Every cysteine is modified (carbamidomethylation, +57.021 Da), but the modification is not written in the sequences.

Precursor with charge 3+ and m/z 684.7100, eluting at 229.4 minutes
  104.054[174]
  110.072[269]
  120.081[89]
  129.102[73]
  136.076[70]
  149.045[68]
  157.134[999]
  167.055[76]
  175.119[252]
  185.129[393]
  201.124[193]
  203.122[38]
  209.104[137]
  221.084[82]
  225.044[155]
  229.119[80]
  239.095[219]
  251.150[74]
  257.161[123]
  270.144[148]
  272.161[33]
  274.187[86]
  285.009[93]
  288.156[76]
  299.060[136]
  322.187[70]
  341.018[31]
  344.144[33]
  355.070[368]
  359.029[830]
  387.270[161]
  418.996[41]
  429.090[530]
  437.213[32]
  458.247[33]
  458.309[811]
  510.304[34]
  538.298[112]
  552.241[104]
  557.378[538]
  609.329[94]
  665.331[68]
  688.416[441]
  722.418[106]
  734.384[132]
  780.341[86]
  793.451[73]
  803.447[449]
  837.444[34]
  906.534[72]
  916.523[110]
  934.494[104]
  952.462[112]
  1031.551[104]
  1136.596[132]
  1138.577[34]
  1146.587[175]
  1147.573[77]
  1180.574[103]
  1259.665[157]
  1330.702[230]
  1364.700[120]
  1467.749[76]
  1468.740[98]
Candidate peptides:
- ALSSLIHALDDLDMVAIVR | very strong, 99%
Calculated monoisotopic mass: 2051.1085 Da | Share of listed intensity explained: 65% | Bond coverage: 15 of 18 | Protein match: X-ray repair cross-complementing protein 5 (XRCC5, P13010) | Organism: Homo sapiens | Precursor neutral mass: 2051.108 Da
Annotated peaks: 175.119 y1 | 274.187 y2 | 387.270 y3 | 458.309 y4 | 557.378 y5 | 688.416 y6 | 803.447 y7 | 916.523 y8 | 1031.551 y9 | 1146.587 y10 | 1259.665 y11 | 1330.702 y12 | 1467.749 y13 | 734.384 y13++ | 934.494 y17++ | 185.129 b2 | 272.161 b3 | 722.418 b7 | 793.451 b8 | 906.534 b9 | 1136.596 b11 | 1364.700 b13 | 257.161 y2-NH3 | 157.134 a2 | 201.124 int. LS | 209.104 int. HA | 229.119 int. LD | 251.150 int. IH | 270.144 int. LSS-H2O | 288.156 int. LSS | 322.187 int. IHA | 344.144 int. LDD | 437.213 int. HALD | 104.054 M immonium | 110.072 H immonium

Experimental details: Organism(s): Homo sapiens. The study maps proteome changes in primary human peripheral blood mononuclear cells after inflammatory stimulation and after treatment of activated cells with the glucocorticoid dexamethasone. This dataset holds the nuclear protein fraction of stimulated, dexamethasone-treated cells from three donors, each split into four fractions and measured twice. Which fragmentation method? HCD.